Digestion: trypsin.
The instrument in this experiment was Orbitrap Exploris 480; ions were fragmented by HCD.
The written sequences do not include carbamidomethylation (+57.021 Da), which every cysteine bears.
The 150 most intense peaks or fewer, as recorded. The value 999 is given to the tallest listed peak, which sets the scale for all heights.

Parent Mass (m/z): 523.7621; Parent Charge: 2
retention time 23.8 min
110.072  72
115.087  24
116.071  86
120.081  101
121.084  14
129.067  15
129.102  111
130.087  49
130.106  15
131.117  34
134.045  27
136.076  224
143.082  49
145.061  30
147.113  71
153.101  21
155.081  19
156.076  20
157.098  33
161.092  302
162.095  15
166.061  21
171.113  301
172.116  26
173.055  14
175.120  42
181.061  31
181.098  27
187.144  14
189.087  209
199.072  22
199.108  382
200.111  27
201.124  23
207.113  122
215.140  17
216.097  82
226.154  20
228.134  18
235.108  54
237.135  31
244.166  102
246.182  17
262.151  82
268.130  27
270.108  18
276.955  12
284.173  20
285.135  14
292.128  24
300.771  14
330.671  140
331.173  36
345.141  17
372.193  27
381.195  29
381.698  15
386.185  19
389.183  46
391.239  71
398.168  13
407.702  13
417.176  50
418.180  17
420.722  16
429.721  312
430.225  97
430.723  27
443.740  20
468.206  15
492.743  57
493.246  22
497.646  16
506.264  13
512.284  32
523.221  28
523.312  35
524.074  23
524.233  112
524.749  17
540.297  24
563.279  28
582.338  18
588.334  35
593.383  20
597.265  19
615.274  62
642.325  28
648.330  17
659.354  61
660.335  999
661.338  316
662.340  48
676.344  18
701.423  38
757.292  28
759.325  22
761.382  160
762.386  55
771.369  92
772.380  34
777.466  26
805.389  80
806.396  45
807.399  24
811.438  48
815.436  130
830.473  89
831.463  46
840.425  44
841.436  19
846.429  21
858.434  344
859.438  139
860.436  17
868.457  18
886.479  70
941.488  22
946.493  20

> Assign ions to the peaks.
120.08 Imm-F; 121.08 Imm-F M+1; 129.10 y1-H2O; 130.09 y1-NH3; 130.11 y1-H2O M+1; 145.06 GD-CO internal; 147.11 y1; 155.08 PG internal; 161.09 a2; 162.10 a2 M+1; 171.11 PT-CO internal; 172.12 PT-CO internal M+1; 173.06 GD internal; 181.10 PT-H2O internal; 189.09 b2; 199.11 PT internal; 200.11 PT internal M+1; 226.15 y2-H2O; 244.17 y2; 268.13 b3-H2O; 270.11 PGD internal; 330.67 y6++; 331.17 y6++ M+1; 372.19 y7-H2O++; 381.20 y7++; 381.70 y7++ M+1; 417.18 PGDF internal; 418.18 PGDF internal M+1; 429.72 y8++; 430.23 y8++ M+1; 430.72 y8++ M+2; 468.21 PTPGD internal; 506.26 y4; 563.28 y5; 615.27 PTPGDF internal; 642.33 y6-H2O; 660.34 y6; 661.34 y6 M+1; 662.34 y6 M+2; 761.38 y7; 762.39 y7 M+1; 840.43 y8-H2O; 841.44 y8-H2O M+1; 858.43 y8; 859.44 y8 M+1; 860.44 y8 M+2

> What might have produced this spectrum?
  TSPTPGDFPK - confident, 99%

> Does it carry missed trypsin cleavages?
Zero missed sites.

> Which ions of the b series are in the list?
b2.